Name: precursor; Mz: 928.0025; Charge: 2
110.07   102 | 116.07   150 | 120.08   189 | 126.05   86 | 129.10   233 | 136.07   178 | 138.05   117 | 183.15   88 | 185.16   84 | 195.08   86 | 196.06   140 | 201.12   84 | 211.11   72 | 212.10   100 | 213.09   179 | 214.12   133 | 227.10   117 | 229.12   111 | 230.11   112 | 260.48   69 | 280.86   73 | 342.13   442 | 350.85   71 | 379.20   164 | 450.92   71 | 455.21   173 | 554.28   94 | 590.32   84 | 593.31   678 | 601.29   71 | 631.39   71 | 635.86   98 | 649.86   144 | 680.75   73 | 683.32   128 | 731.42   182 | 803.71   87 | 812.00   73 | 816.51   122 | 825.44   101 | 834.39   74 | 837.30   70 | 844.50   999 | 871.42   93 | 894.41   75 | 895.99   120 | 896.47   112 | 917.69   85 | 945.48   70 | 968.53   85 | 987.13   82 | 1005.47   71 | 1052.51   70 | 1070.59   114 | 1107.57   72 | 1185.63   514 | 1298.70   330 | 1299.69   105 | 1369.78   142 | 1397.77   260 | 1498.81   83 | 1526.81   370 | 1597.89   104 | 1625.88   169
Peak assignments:
- 116.07: y1 +P
- 230.11: y2 +N
- 731.42: b7
- 844.50: b8 +L
- 1070.59: b10 +PE
- 1185.63: b11 +D
- 593.31: b11^2
- 1298.70: b12 +L
- 649.86: b12^2
- 1397.77: b13 +V
- 1526.81: b14 +E
- 1625.88: b15 +V
- 212.10: y2-18
- 213.09: y2-17
- 816.51: a8
- 1369.78: a13
- 1498.81: a14
- 1597.89: a15
- 201.12: int DL-28
- 214.12: int VN
- 227.10: int PE
- 229.12: int DL
- 342.13: int PED
- 455.21: int LPED
- 554.28: int PEDLV
- 683.32: int PEDLVE
- 136.07: imm(Y)
Peptide matches: {"IGARVYALPEDLVEVNP": 0.99}
Mods: none
Calculated monoisotopic mass: 1853.9887 Da
Mass error: +0.9 ppm
Cleavages seen: 9 of 16
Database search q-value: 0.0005
Order not fixed by the main ion series: I1-A7, P9-E10

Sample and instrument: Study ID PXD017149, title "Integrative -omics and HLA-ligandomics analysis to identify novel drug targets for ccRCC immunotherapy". The origin of the sample is Homo sapiens. Undigested sample; no protease applied. Instrument used: LTQ Orbitrap. Fragmentation used: HCD.